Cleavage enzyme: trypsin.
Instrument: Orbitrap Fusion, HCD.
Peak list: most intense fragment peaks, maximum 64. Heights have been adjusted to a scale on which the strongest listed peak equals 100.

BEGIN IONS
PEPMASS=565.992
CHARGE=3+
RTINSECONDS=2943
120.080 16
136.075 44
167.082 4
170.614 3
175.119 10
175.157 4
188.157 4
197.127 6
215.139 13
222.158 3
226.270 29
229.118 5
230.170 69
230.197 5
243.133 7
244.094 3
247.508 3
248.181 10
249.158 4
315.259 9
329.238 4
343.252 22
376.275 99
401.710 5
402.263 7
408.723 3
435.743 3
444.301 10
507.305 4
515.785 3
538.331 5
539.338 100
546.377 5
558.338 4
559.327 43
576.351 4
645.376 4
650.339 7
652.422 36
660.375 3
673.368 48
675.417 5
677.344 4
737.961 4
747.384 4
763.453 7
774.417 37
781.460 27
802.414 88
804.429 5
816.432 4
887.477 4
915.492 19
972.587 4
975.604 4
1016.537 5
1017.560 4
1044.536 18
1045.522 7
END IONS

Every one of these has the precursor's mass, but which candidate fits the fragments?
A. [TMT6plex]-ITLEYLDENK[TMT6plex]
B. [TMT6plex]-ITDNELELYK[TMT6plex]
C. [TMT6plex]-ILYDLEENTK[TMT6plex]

Answer: B, [TMT6plex]-ITDNELELYK[TMT6plex]. For the b and y ions, the match counts are 3 for A, 11 for B and 2 for C.

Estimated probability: 0.99
Peaks accounted for: 136.075: imm. Y, 215.139: int EL-CO, 230.170: cleaved tag, 243.133: int EL, 244.094: int NE, 315.259: a1+, 343.252: b1+, 376.275: y1+, 444.301: b2+, 539.338: y2+, 559.327: b3+, 645.376: a4+, 652.422: y3+, 673.368: b4+, 763.453: y4-H2O+, 774.417: a5+, 781.460: y4+, 802.414: b5+, 915.492: b6+, 1016.537: a7+, 1044.536: b7+